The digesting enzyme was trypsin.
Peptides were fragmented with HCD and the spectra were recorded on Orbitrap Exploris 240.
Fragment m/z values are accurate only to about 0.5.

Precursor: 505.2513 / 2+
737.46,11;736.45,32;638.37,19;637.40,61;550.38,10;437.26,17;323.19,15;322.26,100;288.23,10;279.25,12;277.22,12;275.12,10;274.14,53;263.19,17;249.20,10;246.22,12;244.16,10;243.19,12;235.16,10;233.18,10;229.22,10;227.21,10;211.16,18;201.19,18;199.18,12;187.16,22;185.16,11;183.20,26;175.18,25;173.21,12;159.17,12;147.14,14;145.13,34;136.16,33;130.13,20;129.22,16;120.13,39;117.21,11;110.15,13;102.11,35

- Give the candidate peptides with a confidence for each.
  SGEVSIDFR, probability 99%

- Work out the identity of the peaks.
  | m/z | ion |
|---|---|
| 322.26 | y(2) |
| 637.40 | y(5) |
| 274.14 | b(3) |
| 120.13 | imm F |
| 145.13 | b(2) |
| 736.45 | y(6) |
| 175.18 | y(1) |
| 638.37 | y(5) 13C |
| 437.26 | y(3) |
| 246.22 | a(3) |
| 737.46 | y(6) 13C |
| 117.21 | a(2) |
| 550.38 | y(4) |

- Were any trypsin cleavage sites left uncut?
  It has none.